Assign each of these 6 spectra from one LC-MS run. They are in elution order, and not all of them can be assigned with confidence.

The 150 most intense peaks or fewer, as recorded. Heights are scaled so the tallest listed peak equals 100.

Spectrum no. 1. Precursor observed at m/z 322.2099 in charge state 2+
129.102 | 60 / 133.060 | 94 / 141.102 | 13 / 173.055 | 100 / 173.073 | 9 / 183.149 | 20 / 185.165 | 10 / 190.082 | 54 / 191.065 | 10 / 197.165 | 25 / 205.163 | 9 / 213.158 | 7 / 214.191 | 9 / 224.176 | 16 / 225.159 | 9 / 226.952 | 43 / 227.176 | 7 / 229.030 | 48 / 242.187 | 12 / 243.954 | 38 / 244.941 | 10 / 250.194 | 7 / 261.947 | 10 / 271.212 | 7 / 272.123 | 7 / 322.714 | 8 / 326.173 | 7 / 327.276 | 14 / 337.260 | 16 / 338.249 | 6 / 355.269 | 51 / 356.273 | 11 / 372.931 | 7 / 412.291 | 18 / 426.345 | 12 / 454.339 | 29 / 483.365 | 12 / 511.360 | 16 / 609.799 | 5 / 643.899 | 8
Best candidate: LKLVGGG (uncertain)
Labelled peaks: 133.060 is y2 | 190.082 is y3 | 242.187 is b2 | 355.269 is b3 | 454.339 is b4 | 511.360 is b5 | 224.176 is b2-H2O | 225.159 is b2-NH3 | 337.260 is b3-H2O | 214.191 is a2 | 327.276 is a3 | 426.345 is a4 | 483.365 is a5 | 356.273 is b3 iso1

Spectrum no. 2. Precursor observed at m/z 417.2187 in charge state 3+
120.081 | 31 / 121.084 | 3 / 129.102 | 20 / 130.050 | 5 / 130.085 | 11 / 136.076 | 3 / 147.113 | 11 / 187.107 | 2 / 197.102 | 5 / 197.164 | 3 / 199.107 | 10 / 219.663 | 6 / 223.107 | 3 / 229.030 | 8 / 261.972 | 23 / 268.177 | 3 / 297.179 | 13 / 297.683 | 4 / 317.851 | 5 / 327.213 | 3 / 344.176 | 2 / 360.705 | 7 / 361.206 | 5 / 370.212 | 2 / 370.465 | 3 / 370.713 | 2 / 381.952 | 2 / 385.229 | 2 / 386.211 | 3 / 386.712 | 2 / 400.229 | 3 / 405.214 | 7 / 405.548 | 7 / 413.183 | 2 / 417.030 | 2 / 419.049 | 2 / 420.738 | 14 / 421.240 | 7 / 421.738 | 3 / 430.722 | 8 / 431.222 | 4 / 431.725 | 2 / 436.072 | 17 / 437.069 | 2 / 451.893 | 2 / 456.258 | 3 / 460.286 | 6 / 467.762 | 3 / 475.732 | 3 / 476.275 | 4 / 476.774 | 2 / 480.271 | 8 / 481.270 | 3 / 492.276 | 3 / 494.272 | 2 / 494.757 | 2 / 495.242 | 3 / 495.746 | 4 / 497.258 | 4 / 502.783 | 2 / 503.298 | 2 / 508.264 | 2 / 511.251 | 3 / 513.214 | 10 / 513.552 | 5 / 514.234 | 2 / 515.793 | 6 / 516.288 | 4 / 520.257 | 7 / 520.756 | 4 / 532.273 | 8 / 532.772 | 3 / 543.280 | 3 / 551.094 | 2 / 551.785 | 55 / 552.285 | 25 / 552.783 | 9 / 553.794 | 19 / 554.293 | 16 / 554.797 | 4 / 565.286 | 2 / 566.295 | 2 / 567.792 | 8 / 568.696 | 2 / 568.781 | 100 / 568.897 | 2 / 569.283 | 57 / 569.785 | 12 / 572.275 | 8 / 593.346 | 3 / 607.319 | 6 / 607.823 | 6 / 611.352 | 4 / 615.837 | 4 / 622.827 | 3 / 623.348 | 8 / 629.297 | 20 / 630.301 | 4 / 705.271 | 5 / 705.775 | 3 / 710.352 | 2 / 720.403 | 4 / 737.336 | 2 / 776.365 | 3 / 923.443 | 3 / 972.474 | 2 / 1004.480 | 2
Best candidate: IGRFFGGDRGAP (secure)
Monoisotopic mass: 1248.6364 Da
Precursor mass error: -1.7 ppm
Share of listed intensity explained: 33%
Peptide ends: one end was not made by the enzyme
Stretches of unproven order: G2-R3, G7-D8, R9-G10
Labelled peaks: 187.107 is y2 | 400.229 is y4 | 572.275 is y6 | 629.297 is y7 | 776.365 is y8 | 568.781 is y11(2+) | 327.213 is b3 | 532.273 is b10(2+) | 567.792 is b11(2+) | 494.757 is b9-H2O(2+) | 508.264 is GRFF internal | 120.081 is Imm-F | 121.084 is Imm-F iso1 | 532.772 is b10(2+) iso1 | 569.283 is y11(2+) iso1 | 569.785 is y11(2+) iso2 | 630.301 is y7 iso1

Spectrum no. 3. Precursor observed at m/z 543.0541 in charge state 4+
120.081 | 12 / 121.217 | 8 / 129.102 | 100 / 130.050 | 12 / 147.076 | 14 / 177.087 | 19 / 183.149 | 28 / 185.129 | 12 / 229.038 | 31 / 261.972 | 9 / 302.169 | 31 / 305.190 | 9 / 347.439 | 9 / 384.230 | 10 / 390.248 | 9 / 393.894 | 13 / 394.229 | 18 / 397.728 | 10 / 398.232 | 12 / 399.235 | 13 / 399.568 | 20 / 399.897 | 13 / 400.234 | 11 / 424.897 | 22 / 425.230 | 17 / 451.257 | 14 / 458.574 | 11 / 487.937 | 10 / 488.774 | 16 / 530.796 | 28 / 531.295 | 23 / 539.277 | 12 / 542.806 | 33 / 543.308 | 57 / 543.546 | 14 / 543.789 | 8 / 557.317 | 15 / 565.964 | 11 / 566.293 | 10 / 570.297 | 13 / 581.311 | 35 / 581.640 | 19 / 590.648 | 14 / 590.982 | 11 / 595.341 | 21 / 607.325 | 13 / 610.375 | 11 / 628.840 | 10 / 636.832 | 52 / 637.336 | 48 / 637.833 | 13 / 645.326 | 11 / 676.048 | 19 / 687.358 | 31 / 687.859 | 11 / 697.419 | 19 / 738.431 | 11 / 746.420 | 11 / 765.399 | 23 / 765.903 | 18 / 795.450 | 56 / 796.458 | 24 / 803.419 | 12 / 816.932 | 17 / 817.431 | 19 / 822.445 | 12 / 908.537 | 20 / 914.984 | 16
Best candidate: KVLADLGVTPDKITN[Deamidated]SGQRR (probable)
Monoisotopic mass: 2168.1913 Da
Precursor mass error: -1.9 ppm
Share of listed intensity explained: 28%
Stretches of unproven order: K1-L3, A4-L6, P10-D11, K12-N15, S16-R20
Labelled peaks: 302.169 is y5(2+) | 530.796 is y9(2+) | 636.832 is y11(2+) | 424.897 is y11(3+) | 687.358 is y12(2+) | 458.574 is y12(3+) | 765.399 is y14(2+) | 914.984 is y17(2+) | 697.419 is b7 | 425.230 is y11(3+) iso1 | 531.295 is y9(2+) iso1 | 637.336 is y11(2+) iso1 | 637.833 is y11(2+) iso2 | 687.859 is y12(2+) iso1 | 765.903 is y14(2+) iso1

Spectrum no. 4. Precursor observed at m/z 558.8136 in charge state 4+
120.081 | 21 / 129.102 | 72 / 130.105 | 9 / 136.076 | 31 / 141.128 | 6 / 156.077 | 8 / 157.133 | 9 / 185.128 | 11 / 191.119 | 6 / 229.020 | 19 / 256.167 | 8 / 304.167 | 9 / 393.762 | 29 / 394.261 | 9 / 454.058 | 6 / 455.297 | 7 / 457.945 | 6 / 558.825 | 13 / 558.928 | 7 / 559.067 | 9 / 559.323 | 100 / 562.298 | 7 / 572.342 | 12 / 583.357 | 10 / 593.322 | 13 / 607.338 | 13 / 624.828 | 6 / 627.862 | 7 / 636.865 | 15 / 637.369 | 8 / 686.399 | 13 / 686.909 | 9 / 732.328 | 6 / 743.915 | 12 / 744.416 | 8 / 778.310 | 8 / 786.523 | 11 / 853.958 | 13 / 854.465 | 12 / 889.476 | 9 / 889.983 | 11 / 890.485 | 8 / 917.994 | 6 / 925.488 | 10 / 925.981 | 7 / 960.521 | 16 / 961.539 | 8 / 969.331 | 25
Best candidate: KALAAAGYDVEKNN[Deamidated]SRIKLGL (probable)
Monoisotopic mass: 2231.2274 Da
Precursor mass error: -0.9 ppm
Share of listed intensity explained: 42%
Stretches of unproven order: K1-A5, K12-N14, S15-L21
Labelled peaks: 786.523 is y7 | 393.762 is y7(2+) | 572.342 is y10(2+) | 636.865 is y11(2+) | 686.399 is y12(2+) | 457.945 is y12(3+) | 743.915 is y13(2+) | 853.958 is y15(2+) | 889.476 is y16(2+) | 593.322 is y16(3+) | 455.297 is b5 | 583.357 is b7 | 960.521 is b10 | 627.862 is y11-H2O(2+) | 157.133 is AL-CO internal | 185.128 is AL internal | 256.167 is ALA internal | 136.076 is Imm-Y | 394.261 is y7(2+) iso1 | 637.369 is y11(2+) iso1 | 744.416 is y13(2+) iso1 | 854.465 is y15(2+) iso1 | 889.983 is y16(2+) iso1 | 890.485 is y16(2+) iso2

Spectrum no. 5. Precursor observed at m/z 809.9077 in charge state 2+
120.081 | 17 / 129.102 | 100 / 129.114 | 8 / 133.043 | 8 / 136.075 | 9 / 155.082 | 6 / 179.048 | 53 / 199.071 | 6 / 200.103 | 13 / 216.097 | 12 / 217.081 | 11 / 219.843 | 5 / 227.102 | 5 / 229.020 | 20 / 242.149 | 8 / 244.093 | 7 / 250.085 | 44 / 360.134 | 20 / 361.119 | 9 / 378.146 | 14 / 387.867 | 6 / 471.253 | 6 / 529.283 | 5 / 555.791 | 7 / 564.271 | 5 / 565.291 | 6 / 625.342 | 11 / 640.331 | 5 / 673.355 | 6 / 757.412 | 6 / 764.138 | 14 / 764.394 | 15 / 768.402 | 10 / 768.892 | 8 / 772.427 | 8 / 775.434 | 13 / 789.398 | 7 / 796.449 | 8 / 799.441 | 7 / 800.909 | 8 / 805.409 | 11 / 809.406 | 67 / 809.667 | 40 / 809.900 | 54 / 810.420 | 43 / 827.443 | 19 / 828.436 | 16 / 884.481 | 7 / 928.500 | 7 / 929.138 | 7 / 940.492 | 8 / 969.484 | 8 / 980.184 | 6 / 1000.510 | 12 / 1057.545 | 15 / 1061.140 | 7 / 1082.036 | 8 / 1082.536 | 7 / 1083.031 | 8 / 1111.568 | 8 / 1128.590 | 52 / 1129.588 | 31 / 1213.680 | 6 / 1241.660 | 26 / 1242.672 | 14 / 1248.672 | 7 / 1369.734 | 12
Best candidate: KVN[Deamidated]QIGSVTEAIQAC[Carbamidomethyl] (favoured) or KVNQ[Deamidated]IGSVTEAIQAC[Carbamidomethyl] (outside chance)
Localization is not certain.
Labelled peaks (top candidate): 179.048 is y1 | 250.085 is y2 | 378.146 is y3 | 471.253 is b4 | 928.500 is b9 | 1057.545 is b10 | 529.283 is b10(2+) | 1128.590 is b11 | 1241.660 is b12 | 1369.734 is b13 | 360.134 is y3-H2O | 361.119 is y3-NH3 | 1111.568 is b11-NH3 | 555.791 is b11-H2O(2+) | 1213.680 is a12 | 800.909 is parent-H2O(2+) | 133.043 is Imm-C(cam) | 1129.588 is b11 iso1 | 1242.672 is b12 iso1

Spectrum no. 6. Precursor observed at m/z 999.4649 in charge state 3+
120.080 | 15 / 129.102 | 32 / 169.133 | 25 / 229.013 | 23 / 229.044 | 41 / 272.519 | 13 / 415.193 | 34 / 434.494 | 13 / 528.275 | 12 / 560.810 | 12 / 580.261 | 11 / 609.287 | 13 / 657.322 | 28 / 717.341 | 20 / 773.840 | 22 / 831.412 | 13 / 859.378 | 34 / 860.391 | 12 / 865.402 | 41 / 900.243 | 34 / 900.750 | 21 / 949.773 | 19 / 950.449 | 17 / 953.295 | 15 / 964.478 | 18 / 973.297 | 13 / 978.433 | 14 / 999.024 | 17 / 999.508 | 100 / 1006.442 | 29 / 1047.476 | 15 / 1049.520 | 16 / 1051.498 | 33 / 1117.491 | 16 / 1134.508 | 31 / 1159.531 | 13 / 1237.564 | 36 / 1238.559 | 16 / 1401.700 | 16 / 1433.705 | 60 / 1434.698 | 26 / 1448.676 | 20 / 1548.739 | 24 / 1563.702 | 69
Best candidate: KN[Deamidated]GNELSDFQTNVDPVGESVSYSIHSTA (favoured) or KNGN[Deamidated]ELSDFQTNVDPVGESVSYSIHSTA (outside chance)
Localization is not certain.
Labelled peaks (top candidate): 528.275 is y5 | 865.402 is y8 | 964.478 is y9 | 1051.498 is y10 | 1237.564 is y12 | 1433.705 is y14 | 717.341 is y14(2+) | 1548.739 is y15 | 415.193 is b4 | 657.322 is b6 | 859.378 is b8 | 1006.442 is b9 | 1134.508 is b10 | 1448.676 is b13 | 1563.702 is b14 | 1117.491 is b10-NH3 | 609.287 is b11-H2O(2+) | 773.840 is b14-NH3(2+) | 120.080 is Imm-F | 1238.559 is y12 iso1 | 1434.698 is y14 iso1

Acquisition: This one is from Homo sapiens. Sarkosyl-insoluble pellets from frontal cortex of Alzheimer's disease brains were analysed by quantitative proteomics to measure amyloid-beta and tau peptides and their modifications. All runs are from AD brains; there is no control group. Peptides were generated by digestion with Lys-N. Instrument used: Orbitrap Eclipse. Fragmentation used: HCD.